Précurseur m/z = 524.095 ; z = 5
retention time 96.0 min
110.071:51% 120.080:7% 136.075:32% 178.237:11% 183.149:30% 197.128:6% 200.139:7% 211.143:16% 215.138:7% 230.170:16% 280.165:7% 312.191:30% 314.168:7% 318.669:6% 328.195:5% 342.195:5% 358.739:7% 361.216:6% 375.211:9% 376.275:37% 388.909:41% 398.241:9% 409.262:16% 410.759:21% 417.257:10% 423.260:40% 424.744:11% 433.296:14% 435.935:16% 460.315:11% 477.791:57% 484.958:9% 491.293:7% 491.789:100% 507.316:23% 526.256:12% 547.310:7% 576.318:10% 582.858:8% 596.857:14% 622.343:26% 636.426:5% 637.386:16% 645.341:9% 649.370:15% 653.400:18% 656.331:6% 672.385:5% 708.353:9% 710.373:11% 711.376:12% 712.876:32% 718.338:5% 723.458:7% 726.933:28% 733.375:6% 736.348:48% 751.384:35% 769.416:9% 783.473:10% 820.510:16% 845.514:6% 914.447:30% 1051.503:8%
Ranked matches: {"[TMT6plex]-K[TMT6plex]EEHPILFLHYEDMK[TMT6plex]": "99%"}
Formula: C113[13C]12H193N24[15N]3O31S
Matched intensity: 58%
Bonds covered: 13 of 14
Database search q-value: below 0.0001
Measured neutral mass: 2615.439 Da
Stretches of unproven order: K1-E2
Annotation:
110.071:51%[H immonium] 120.080:7%[F immonium] 136.075:32%[Y immonium] 178.237:11%[?] 183.149:30%[PI-CO internal] 197.128:6%[?] 200.139:7%[?] 211.143:16%[PI internal] 215.138:7%[?] 230.170:16%[whole tag] 280.165:7%[?] 312.191:30%[?] 314.168:7%[?] 318.669:6%[?] 328.195:5%[b4^3] 342.195:5%[?] 358.739:7%[b2^2] 361.216:6%[?] 375.211:9%[?] 376.275:37%[y1] 388.909:41%[?] 398.241:9%[b6^3] 409.262:16%[?] 410.759:21%[?] 417.257:10%[?] 423.260:40%[b3^2] 424.744:11%[?] 433.296:14%[?] 435.935:16%[b7^3] 460.315:11%[?] 477.791:57%[?] 484.958:9%[b8^3] 491.293:7%[?] 491.789:100%[b4^2] 507.316:23%[y2] 526.256:12%[y6^2] 547.310:7%[?] 576.318:10%[?] 582.858:8%[?] 596.857:14%[b6^2] 622.343:26%[y3] 636.426:5%[?] 637.386:16%[?] 645.341:9%[?] 649.370:15%[?] 653.400:18%[b7^2] 656.331:6%[y8^2] 672.385:5%[?] 708.353:9%[?] 710.373:11%[?] 711.376:12%[?] 712.876:32%[y9^2] 718.338:5%[?] 723.458:7%[?] 726.933:28%[b8^2] 733.375:6%[y4-H2O] 736.348:48%[?] 751.384:35%[y4] 769.416:9%[y10^2] 783.473:10%[b9^2] 820.510:16%[?] 845.514:6%[b3] 914.447:30%[y5] 1051.503:8%[y6]

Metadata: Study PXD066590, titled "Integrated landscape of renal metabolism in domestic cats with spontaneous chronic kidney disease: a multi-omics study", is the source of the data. The biological source of the sample is Felis catus. Experimental condition: material: kidney cortex. The proteins underwent trypsin digestion. Data acquired on Orbitrap Fusion Lumos.